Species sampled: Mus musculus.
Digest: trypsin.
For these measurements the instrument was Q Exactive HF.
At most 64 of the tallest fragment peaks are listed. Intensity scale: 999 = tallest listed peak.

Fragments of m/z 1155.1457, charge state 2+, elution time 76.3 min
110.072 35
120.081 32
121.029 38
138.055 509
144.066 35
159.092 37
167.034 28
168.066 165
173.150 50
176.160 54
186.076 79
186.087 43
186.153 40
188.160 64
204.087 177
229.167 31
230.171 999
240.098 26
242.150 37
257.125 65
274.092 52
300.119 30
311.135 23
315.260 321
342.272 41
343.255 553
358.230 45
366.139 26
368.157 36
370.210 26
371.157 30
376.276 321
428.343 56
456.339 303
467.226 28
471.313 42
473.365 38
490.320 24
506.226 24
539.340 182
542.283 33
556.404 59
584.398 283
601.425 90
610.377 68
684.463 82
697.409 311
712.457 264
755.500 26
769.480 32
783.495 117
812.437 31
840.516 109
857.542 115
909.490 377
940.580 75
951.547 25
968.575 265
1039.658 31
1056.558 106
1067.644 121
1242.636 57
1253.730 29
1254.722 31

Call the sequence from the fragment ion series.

The precursor appears at m/z 1155.1457 with charge 2+; its neutral mass is 2308.277 Da.

The y series goes from the C-terminus, and its starting value is water plus a proton (19.018):
y1 376.276: +357.258 = K(+229.16)
y2 539.340: +163.064 = Y
y3 610.377: +71.037 = A
y4 697.409: +87.032 = S
y5 812.437: +115.028 = D
y6 909.490: +97.053 = P
y7 1056.558: +147.068 = F
y8 1242.636: +186.078 = W
Last y ion to MH+: 1066.65 = a gap that this step does not resolve

The b-ion series, read from the N-terminus, with a start of 1.007 (one proton):
b1 343.255: +342.248 = L/I with the terminal +229.16
b2 456.339: +113.084 = L/I
b3 584.398: +128.059 = Q
b4 712.457: +128.059 = Q
b5 783.495: +71.038 = A
b6 840.516: +57.021 = G
b7 968.575: +128.059 = Q
b8 1067.644: +99.069 = V
b9 1253.730: +186.086 = W

The peptide assignment is (+229.16)-IIQQAGQVWFPDSAYK(+229.16), for which the calculated mass is 2308.262 Da. Note that the steps do not separate L from I.

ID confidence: 0.99
Peak assignments: 120.081 (imm. F); 159.092 (imm. W); 186.087 (internal-GQ); 230.171 (intact tag); 242.150 (internal-IQ); 257.125 (internal-QQ); 300.119 (internal-PDS); 315.260 (a1); 343.255 (b1); 370.210 (internal-IQQ); 371.157 (internal-PDSA); 376.276 (y1); 428.343 (a2); 456.339 (b2); 539.340 (y2); 556.404 (a3); 584.398 (b3); 610.377 (y3); 684.463 (a4); 697.409 (y4); 712.457 (b4); 755.500 (a5); 783.495 (b5); 812.437 (y5); 840.516 (b6); 909.490 (y6); 940.580 (a7); 951.547 (b7-NH3); 968.575 (b7); 1056.558 (y7); 1067.644 (b8); 1242.636 (y8); 1253.730 (b9)